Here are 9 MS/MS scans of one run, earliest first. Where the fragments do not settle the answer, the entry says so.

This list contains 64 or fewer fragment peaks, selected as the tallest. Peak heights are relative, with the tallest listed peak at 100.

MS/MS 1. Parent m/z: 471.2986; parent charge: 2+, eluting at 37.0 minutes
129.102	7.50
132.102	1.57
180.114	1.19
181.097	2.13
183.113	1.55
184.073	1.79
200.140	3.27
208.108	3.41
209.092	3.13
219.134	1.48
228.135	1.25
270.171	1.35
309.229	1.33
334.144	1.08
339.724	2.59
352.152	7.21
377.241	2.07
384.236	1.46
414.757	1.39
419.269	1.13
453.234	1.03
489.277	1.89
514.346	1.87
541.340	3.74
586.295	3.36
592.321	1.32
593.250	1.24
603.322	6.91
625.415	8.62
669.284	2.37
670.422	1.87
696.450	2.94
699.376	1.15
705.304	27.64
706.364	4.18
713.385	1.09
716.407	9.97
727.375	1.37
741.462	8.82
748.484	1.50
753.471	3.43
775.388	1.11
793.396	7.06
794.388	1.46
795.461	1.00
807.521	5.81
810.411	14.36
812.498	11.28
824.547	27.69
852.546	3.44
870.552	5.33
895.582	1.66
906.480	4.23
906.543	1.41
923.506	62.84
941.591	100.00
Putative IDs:
1. NLRLKAGVA	75%
Fragment assignments:
200.140 → a2
228.135 → b2
339.724 → b6-H2O^2
377.241 → b7^2
384.236 → b3
541.340 → y6-NH3
625.415 → b5
696.450 → b6
753.471 → b7
824.547 → a8
852.546 → b8
941.591 → precursor

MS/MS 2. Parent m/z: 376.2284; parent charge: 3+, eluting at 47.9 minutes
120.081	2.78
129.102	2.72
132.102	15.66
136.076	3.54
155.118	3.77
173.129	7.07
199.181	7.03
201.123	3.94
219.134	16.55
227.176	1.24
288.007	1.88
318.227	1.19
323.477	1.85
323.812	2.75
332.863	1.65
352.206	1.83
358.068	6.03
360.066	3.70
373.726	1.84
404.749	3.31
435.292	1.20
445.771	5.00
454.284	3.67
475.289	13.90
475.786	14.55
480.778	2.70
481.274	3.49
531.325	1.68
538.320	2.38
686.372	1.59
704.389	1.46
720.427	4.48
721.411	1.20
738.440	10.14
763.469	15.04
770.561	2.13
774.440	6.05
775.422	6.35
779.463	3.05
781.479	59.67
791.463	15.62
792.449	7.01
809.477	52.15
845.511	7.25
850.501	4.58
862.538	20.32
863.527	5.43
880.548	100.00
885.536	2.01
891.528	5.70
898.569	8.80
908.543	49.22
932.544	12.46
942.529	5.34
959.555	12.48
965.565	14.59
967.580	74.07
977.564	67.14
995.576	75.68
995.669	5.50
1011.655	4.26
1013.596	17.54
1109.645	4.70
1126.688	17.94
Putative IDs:
1. QPRRISAVSL	95%
Mods: none
Elemental formula: C48H87N17O14
Bonds covered: 5 of 9
Residues whose order the peaks leave open: Q1-R4, I5-S6
Fragment assignments:
132.102 → y1
201.123 → y2-H2O
219.134 → y2
445.771 → b8-H2O^2
538.320 → b4
720.427 → b6-H2O
721.411 → b6-NH3
738.440 → b6
781.479 → a7
791.463 → b7-H2O
792.449 → b7-NH3
809.477 → b7
880.548 → a8
908.543 → b8
967.580 → a9
977.564 → b9-H2O
995.576 → b9

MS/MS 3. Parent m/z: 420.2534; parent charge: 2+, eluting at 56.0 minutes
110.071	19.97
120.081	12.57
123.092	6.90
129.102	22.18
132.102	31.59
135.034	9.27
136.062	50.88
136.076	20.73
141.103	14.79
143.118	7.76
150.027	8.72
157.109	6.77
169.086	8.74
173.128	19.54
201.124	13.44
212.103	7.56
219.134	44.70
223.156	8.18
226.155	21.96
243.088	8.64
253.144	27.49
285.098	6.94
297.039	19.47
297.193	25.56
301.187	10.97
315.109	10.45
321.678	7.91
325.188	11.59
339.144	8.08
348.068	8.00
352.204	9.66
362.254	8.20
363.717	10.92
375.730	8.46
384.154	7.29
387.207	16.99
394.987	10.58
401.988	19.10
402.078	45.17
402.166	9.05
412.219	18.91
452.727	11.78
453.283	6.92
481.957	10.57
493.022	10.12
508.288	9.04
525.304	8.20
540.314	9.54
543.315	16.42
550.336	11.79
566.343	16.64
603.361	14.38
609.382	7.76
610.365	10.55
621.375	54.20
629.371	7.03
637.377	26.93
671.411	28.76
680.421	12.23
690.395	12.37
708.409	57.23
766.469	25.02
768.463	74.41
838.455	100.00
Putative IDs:
1. APKPGGLSL	98%
Mods: none
Elemental formula: C38H66N10O11
Bonds covered: 6 of 8
Residues whose order the peaks leave open: P4-G6
Fragment assignments:
132.102 → y1
141.103 → a2
201.124 → y2-H2O
212.103 → int PGG
219.134 → y2
297.193 → b3
325.188 → int PGGL
375.730 → y8-H2O^2
412.219 → int PGGLS
508.288 → b6
525.304 → y6-H2O
543.315 → y6
550.336 → int PKPGGL
603.361 → b7-H2O
621.375 → b7
671.411 → y7
690.395 → b8-H2O
708.409 → b8
768.463 → y8

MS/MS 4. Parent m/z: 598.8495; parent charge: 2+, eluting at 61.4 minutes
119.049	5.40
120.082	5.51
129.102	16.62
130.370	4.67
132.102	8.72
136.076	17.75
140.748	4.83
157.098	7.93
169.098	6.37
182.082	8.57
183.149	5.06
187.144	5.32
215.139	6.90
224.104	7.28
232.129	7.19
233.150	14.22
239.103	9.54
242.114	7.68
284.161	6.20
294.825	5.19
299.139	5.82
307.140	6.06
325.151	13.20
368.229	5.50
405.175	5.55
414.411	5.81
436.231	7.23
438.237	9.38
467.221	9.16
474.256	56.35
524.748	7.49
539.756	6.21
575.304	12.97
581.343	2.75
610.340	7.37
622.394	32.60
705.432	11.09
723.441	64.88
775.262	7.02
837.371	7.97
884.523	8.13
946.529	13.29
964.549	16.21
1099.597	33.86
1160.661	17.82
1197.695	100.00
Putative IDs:
1. SPKPLVTPGSTL	90%
Mods: none
Elemental formula: C54H93N13O17
Bonds covered: 4 of 11
Residues whose order the peaks leave open: S1-V6, P8-S10
Fragment assignments:
132.102 → y1
157.098 → a2
215.139 → y2-H2O
224.104 → int PGS-H2O
233.150 → y2
242.114 → int PGS
474.256 → y5
575.304 → y6
622.394 → b6
705.432 → b7-H2O
723.441 → b7
964.549 → b10

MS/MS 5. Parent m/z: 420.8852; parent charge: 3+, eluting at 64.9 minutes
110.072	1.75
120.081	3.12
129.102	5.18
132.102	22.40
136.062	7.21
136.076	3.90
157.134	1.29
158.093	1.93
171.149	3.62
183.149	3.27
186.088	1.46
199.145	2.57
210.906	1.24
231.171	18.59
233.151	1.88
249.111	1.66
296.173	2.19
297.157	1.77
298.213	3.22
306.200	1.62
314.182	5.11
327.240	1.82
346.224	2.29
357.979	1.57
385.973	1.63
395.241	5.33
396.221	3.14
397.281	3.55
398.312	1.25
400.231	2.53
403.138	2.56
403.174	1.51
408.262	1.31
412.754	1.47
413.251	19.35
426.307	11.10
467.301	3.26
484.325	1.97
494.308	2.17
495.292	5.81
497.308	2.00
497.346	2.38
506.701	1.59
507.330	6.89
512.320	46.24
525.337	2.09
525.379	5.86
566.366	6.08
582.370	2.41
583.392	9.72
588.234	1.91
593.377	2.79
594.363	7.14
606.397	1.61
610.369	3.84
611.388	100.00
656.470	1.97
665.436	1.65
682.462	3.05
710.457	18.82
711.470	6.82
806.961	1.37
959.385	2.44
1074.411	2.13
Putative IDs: unknown

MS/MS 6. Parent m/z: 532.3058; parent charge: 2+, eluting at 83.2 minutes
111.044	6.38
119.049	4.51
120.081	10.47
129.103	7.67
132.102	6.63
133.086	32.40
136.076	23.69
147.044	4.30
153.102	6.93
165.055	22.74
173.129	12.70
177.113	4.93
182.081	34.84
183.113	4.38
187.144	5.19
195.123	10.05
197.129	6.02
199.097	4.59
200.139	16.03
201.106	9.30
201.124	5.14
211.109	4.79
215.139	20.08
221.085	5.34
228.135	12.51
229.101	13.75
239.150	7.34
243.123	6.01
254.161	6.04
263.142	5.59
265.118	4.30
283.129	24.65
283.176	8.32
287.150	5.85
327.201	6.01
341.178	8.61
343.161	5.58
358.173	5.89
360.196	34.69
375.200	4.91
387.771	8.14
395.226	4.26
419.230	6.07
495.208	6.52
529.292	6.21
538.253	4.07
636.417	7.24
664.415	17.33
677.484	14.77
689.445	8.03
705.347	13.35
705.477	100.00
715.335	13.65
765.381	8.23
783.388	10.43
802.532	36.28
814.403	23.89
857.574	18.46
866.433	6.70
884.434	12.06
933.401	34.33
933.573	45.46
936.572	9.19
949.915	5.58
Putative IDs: no peptide assigned
Seems to contain ions of: KPRPIIPML/2 at m/z 532.84, with y1 132.102, y2 263.142, y3 360.196, b6 705.477, b7 802.532, b8 933.573, y8 936.572

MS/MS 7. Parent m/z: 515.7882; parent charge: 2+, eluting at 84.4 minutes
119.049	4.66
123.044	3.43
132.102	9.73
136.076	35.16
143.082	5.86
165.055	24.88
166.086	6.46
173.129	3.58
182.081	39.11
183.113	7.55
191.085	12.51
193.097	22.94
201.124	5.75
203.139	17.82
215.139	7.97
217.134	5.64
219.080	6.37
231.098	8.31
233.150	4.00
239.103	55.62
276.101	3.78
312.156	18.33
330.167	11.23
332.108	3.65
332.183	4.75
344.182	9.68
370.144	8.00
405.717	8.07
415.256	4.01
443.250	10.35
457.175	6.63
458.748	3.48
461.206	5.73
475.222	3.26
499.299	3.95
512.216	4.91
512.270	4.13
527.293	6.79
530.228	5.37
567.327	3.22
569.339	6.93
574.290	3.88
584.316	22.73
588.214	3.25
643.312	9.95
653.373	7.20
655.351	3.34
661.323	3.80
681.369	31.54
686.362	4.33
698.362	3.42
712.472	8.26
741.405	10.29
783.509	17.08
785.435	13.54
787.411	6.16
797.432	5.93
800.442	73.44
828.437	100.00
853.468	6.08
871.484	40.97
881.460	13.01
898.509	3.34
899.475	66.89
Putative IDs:
1. SPRSVGPFAL	95%
Mods: none
Elemental formula: C47H75N13O13
Bonds covered: 5 of 9
Residues whose order the peaks leave open: S1-V5
Fragment assignments:
132.102 → y1
203.139 → y2
332.183 → b7-H2O^2
405.717 → b8-H2O^2
499.299 → a5
527.293 → b5
584.316 → b6
653.373 → a7
681.369 → b7
800.442 → a8
828.437 → b8
871.484 → a9
881.460 → b9-H2O
899.475 → b9

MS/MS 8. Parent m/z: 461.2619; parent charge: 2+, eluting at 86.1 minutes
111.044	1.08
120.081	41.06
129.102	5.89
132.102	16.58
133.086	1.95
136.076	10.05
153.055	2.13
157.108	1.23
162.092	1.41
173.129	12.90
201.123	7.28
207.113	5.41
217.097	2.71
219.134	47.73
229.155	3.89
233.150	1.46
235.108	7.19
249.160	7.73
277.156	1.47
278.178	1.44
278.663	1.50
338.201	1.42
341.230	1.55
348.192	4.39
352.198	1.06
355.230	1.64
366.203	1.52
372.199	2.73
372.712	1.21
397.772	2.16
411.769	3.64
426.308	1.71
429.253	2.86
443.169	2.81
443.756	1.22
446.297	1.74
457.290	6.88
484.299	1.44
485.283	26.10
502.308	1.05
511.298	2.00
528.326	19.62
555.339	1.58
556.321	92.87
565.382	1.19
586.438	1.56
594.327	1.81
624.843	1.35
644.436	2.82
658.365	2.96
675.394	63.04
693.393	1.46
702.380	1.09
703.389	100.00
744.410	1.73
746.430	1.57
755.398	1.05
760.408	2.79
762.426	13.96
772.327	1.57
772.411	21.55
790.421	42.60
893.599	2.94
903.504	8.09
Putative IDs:
1. RSAGLAFSL	90%
Mods: none
Elemental formula: C41H68N12O12
Bonds covered: 5 of 8
Residues whose order the peaks leave open: R1-G4
Fragment assignments:
120.081 → imm F
132.102 → y1
201.123 → y2-H2O
207.113 → int FS-CO
217.097 → int FS-H2O
219.134 → y2
235.108 → int FS
278.663 → b6^2
348.192 → y3-H2O
352.198 → b7^2
366.203 → y3
372.199 → b4
457.290 → a5
485.283 → b5
528.326 → a6
556.321 → b6
675.394 → a7
703.389 → b7
762.426 → a8
772.411 → b8-H2O
790.421 → b8

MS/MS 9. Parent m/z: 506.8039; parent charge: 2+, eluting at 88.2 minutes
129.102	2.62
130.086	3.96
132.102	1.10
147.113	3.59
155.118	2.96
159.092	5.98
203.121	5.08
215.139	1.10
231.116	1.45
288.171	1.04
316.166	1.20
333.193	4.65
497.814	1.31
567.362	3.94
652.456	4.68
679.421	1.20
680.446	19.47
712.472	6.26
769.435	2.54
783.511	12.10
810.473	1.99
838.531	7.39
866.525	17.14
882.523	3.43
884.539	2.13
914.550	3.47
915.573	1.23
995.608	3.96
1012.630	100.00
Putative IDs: not identified
Seems to contain ions of: VMAPRTLLL/2 at m/z 507.31, with y1 132.102, b2 231.116, y6 712.472, b7 769.435, y7 783.511, b8 882.523, y8 914.550

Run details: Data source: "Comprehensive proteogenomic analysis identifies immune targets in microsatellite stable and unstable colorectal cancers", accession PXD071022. The sample under study is from Homo sapiens. Recorded for this sample: material: primary tumor tissue (colon); clinical group: colorectal adenocarcinoma; extract: HLA class I peptides (W6/32 immunoprecipitation). Keep in mind that nobody digested this sample with a protease before measuring it. Spectrometer: Orbitrap Ascend.